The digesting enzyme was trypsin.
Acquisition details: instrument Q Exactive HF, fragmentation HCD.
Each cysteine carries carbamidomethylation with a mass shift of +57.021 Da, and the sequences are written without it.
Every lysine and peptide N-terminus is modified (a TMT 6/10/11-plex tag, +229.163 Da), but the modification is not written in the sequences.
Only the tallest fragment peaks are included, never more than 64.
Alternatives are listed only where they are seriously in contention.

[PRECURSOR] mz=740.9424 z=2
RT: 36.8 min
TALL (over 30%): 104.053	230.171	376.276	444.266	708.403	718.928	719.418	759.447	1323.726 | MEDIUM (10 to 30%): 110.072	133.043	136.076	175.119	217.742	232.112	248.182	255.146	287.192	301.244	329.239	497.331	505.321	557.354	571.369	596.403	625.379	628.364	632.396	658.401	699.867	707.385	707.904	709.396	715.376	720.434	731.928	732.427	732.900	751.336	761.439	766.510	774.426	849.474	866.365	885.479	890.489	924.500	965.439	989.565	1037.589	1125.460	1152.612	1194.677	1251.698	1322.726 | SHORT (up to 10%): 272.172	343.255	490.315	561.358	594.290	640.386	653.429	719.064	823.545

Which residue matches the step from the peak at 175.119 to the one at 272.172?
Gap 97.053: proline (P), residue mass 97.053.

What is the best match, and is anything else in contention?
GPLVGIGPSTTPR
Posterior probability: 99%

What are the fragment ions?
175.119 -> y1, 230.171 -> intact tag, 255.146 -> y2-17, 272.172 -> y2, 287.192 -> b1, 497.331 -> b3, 596.403 -> b4, 653.429 -> b5, 715.376 -> y7, 731.928 -> p-18^2, 732.427 -> p-17^2, 766.510 -> b6, 885.479 -> y9, 1194.677 -> y12
Probably co-isolated: VDLYEAANK (2+), giving 376.276 -> y1, 444.266 -> b2, 557.354 -> b3, 561.358 -> y3, 632.396 -> y4, 761.439 -> y5, 924.500 -> y6, 1037.589 -> y7, 1152.612 -> y8